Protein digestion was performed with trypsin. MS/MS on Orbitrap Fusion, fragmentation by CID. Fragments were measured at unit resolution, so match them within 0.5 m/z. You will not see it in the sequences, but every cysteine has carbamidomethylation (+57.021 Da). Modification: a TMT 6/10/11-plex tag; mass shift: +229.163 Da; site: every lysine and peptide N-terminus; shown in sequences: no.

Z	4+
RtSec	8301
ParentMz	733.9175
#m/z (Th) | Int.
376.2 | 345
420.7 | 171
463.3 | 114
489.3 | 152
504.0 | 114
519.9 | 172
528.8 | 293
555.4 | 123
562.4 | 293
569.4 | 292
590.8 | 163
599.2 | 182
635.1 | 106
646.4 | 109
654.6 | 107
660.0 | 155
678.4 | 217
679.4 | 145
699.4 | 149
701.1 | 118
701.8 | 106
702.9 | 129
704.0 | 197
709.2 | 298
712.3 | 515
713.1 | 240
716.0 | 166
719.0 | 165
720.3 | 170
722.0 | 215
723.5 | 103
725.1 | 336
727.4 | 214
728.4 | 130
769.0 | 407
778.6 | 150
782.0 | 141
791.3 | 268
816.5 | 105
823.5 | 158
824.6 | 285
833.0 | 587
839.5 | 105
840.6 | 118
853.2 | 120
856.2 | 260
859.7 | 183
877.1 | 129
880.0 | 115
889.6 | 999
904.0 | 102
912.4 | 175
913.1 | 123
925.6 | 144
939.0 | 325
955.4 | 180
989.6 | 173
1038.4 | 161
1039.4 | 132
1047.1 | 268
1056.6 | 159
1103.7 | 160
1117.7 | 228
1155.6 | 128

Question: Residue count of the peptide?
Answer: The peptide has 21 residues.

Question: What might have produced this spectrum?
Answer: AGLQQLDTVLQLNERPVEHWK
Estimated confidence: 98%

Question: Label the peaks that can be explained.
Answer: 376.2 = y1+, 562.4 = y2+, 699.4 = y3+, 712.3 = y9++, 769.0 = y10++, 833.0 = y11++, 889.6 = y12++, 939.0 = y13++, 989.6 = y14++, 1047.1 = y15++, 1103.7 = y16++, 727.4 = b5+, 840.6 = b6+, 955.4 = b7+, 1056.6 = b8+, 1155.6 = b9+, 635.1 = b10++, 877.1 = b14++, 1117.7 = b18++, 728.4 = b5+ isotope

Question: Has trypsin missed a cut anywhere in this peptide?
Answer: Count: 0.

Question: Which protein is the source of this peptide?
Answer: Regulator of G-protein signaling 3 (RGS3, P49796), residues 333 to 353.

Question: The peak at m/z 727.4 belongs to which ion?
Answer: The peak at m/z 727.4 belongs to b5+, i.e. the first 5 residues (AGLQQ), charge 1+.